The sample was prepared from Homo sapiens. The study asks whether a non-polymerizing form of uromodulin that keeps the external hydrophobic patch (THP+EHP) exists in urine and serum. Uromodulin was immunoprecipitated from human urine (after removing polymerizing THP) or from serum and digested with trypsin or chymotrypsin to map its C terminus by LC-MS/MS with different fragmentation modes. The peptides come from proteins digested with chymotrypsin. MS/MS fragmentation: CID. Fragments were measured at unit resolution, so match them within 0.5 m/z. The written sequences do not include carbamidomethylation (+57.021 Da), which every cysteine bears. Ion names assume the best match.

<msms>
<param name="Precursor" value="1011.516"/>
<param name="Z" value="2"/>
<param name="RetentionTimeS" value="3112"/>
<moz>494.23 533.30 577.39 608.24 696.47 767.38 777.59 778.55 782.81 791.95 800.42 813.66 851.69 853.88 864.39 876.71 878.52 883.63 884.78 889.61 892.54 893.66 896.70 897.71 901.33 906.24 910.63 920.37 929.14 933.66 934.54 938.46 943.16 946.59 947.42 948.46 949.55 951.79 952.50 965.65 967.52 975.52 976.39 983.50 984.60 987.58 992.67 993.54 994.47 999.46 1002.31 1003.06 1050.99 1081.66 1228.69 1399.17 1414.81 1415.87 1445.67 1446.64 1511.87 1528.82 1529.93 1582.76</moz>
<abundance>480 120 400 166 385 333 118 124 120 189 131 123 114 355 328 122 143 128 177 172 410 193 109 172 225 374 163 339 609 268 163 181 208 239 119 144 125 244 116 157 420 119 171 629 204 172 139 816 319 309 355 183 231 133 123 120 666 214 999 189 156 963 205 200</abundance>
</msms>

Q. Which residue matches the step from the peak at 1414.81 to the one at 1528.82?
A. Here the gap is 114.01, a match for asparagine (N) with its residue mass of 114.04.

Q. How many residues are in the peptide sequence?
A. It contains 19 residues.

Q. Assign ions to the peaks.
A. 494.23: y4, 608.24: y5, 1445.67: y13, 1582.76: y14, 791.95: y14^2, 983.50: y18^2, 577.39: b6, 889.61: b9, 1228.69: b12, 1414.81: b14, 1528.82: b15, 813.66: b16^2, 929.14: b18^2, 1511.87: b15-NH3, 1002.31: p-H2O^2, 1415.87: b14 M+1, 1446.64: y13 M+1, 1529.93: b15 M+1

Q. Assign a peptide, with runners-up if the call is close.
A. GIVAVHPSKQPNSVNPCAF
Certainty: confident
Next best: none close

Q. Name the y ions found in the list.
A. y4, y5, y13, y14 and y18.